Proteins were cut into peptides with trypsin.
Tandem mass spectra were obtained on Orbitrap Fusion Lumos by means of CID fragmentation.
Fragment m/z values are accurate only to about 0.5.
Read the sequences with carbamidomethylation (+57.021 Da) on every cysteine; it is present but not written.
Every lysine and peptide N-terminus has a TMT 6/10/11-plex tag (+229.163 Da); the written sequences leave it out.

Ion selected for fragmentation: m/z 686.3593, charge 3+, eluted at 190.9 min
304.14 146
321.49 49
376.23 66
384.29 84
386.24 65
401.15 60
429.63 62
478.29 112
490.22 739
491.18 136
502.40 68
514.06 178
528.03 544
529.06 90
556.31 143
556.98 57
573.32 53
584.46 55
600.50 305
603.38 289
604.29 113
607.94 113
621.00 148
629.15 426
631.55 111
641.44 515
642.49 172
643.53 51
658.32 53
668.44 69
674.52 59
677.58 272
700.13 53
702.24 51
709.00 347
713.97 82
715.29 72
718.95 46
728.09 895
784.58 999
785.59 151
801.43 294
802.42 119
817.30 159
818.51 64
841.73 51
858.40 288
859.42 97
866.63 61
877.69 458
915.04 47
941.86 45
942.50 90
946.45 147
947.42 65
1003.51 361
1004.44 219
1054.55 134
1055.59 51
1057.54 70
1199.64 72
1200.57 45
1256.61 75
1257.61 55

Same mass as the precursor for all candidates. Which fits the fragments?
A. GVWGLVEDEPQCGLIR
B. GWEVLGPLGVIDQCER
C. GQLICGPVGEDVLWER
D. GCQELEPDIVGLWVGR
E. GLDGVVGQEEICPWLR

C

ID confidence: near certain, 99%
Fragment ions:
y2+: 304.14
b7++: 478.29
y3+: 490.22
y3+ iso1: 491.18
y8++: 502.40
b8++: 528.03
b9++: 556.31
y10++: 600.50
y4+: 603.38
y4+ iso1: 604.29
b10++: 621.00
y11++: 629.15
b4+: 641.44
b4+ iso1: 642.49
y5+: 702.24
y12++: 709.00
b12-H2O++: 718.95
b12++: 728.09
b13++: 784.58
b5+: 801.43
b5+ iso1: 802.42
y6+: 817.30
b6+: 858.40
b6+ iso1: 859.42
b14++: 877.69
y7+: 946.45
y7+ iso1: 947.42
y8+: 1003.51
y8+ iso1: 1004.44
b8+: 1054.55
b8+ iso1: 1055.59
y10+: 1199.64
y10+ iso1: 1200.57
y11+: 1256.61
y11+ iso1: 1257.61